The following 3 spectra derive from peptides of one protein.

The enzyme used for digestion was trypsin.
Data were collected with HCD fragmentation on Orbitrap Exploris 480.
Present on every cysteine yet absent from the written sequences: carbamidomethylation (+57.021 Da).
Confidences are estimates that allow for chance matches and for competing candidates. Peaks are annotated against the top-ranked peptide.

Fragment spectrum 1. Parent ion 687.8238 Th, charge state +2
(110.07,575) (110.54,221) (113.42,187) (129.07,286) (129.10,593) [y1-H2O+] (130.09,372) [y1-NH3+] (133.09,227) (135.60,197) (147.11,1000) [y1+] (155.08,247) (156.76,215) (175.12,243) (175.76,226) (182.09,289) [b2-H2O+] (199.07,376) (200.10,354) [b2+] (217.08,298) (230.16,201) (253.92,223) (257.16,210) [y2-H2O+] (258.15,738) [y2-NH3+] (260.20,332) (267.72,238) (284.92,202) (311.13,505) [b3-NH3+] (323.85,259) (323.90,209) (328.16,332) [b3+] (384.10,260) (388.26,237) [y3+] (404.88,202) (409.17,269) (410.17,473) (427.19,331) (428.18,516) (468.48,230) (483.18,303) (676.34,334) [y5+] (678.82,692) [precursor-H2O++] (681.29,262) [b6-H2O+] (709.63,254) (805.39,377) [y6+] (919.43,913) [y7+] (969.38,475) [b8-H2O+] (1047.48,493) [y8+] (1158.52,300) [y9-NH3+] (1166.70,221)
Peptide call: QAQQNECQIQK, firm

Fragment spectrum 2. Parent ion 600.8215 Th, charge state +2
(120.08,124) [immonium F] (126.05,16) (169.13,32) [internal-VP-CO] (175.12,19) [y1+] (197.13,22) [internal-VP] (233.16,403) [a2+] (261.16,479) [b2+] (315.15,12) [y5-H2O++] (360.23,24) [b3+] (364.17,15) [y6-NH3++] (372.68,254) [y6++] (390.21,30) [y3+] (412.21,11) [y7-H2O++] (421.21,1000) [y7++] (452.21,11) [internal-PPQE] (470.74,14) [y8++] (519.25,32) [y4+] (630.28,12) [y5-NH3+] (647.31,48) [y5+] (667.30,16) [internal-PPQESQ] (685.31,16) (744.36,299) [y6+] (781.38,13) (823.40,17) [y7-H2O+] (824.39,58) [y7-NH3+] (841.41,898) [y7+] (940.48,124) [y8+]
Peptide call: FLVPPQESQR, firm

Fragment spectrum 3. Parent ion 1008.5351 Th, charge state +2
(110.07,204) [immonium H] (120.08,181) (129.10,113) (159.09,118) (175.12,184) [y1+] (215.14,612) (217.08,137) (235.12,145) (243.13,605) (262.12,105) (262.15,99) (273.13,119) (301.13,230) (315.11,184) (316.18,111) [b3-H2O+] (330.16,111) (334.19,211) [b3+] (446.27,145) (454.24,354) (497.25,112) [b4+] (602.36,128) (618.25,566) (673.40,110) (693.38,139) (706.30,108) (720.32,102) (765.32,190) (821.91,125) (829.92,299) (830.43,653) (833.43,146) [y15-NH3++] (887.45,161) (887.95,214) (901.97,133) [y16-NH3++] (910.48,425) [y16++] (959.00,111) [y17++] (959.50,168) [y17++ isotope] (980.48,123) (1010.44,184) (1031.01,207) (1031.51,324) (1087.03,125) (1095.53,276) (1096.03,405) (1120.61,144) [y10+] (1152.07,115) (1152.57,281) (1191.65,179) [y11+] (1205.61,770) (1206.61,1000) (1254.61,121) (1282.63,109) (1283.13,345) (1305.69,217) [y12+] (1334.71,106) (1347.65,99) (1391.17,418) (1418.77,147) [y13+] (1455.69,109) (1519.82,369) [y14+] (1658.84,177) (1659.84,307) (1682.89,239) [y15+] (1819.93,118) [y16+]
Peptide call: VPHYTLNANSIIYALNGR, firm

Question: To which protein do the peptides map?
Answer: Glycinin G2 (GY2, P04405, Glycine max).

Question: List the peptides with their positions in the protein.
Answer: QAQQNECQIQK (22-32), VPHYTLNANSIIYALNGR (361-378), FLVPPQESQR (472-481).

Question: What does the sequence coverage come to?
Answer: Covered residues: 39/485 (8%).